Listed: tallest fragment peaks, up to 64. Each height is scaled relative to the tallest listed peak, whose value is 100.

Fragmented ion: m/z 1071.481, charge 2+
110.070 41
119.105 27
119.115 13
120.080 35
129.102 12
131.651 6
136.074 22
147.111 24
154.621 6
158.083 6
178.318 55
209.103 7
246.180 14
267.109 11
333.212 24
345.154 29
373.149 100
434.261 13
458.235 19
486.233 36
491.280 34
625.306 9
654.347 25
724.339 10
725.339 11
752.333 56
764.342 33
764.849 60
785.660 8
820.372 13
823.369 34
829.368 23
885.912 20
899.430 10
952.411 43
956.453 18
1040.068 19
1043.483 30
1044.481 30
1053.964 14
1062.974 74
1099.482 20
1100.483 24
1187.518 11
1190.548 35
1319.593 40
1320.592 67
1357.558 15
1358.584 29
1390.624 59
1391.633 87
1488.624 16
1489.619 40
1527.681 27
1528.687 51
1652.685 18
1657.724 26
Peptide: AD(-18.01)GFIEHAEFSGNMYGTSVK [85%]; else something unlisted [15%]
Monoisotopic mass: 2140.9524 Da
Share of listed intensity explained: 71%
Backbone bonds with an ion: 16 of 19
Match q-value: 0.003
Observed mass: 2140.947 Da
Ions assigned:
| m/z | ion |
|---|---|
| 110.07 | H immonium |
| 120.08 | F immonium |
| 129.10 | y1-H2O |
| 136.07 | Y immonium |
| 147.11 | y1 |
| 209.10 | internal HA |
| 246.18 | y2 |
| 267.11 | internal EH |
| 333.21 | y3 |
| 345.15 | a4 |
| 373.15 | b4 |
| 434.26 | y4 |
| 458.24 | a5 |
| 486.23 | b5 |
| 491.28 | y5 |
| 654.35 | y6 |
| 724.34 | a7 |
| 752.33 | b7 |
| 764.34 | y14++ |
| 764.85 | y14++ 13C |
| 823.37 | b8 |
| 899.43 | y8 |
| 952.41 | b9 |
| 956.45 | y9 |
| 1043.48 | y10 |
| 1044.48 | y10 13C |
| 1062.97 | p-NH3++ |
| 1099.48 | b10 |
| 1100.48 | b10 13C |
| 1190.55 | y11 |
| 1319.59 | y12 |
| 1357.56 | b13 |
| 1390.62 | y13 |
| 1391.63 | y13 13C |
| 1488.62 | b14 |
| 1527.68 | y14 |

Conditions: Species in the dataset: Yarrowia lipolytica and Rhodotorula toruloides. Digestion protease: trypsin. Fragmented using HCD.